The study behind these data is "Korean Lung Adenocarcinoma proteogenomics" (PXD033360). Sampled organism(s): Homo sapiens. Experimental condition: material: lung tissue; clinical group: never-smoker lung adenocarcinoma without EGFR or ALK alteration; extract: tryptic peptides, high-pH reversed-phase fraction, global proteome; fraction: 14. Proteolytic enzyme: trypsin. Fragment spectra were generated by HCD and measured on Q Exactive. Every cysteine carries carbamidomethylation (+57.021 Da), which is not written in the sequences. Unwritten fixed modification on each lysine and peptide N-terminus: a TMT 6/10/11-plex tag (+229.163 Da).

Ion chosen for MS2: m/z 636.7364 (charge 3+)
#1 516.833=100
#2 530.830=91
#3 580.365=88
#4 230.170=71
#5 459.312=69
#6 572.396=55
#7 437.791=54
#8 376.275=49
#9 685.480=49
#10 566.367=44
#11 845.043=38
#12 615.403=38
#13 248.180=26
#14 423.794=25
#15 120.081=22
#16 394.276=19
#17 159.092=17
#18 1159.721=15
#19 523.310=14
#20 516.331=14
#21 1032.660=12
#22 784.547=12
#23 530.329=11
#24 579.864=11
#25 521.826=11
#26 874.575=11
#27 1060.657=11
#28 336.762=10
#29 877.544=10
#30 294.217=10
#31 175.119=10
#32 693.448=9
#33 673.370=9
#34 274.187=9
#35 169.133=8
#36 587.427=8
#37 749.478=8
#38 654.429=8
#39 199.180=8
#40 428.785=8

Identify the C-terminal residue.
Lysine, written K.

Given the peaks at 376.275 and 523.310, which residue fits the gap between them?
A difference of 147.035 is observed; it matches methionine (M) with oxidation, residue mass 147.035.

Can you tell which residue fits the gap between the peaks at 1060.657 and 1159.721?
Gap: 99.064 | Match: valine (V) | Residue mass: 99.068

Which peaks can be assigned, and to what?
[(159.092, "imm(W)"), (230.170, "whole tag"), (294.217, "b1²⁺"), (376.275, "y1"), (394.276, "b3²⁺"), (428.785, "b4-H2O²⁺"), (437.791, "b4²⁺"), (459.312, "y2-CH4SO"), (521.826, "b5-H2O²⁺"), (523.310, "y2"), (530.830, "b5²⁺"), (572.396, "y3-CH4SO"), (580.365, "b6²⁺"), (587.427, "b1"), (615.403, "precursor-CH4SO³⁺"), (685.480, "y4-CH4SO"), (693.448, "b8²⁺"), (749.478, "y4"), (784.547, "y5-CH4SO"), (874.575, "b4"), (1032.660, "a5"), (1060.657, "b5"), (1159.721, "b6")]

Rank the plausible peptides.
1) KLSSWVLLM[Oxidation]K	very strong

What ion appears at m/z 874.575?
The signal at m/z 874.575 is annotated b4: the first 4 residues (KLSS), charge 1+.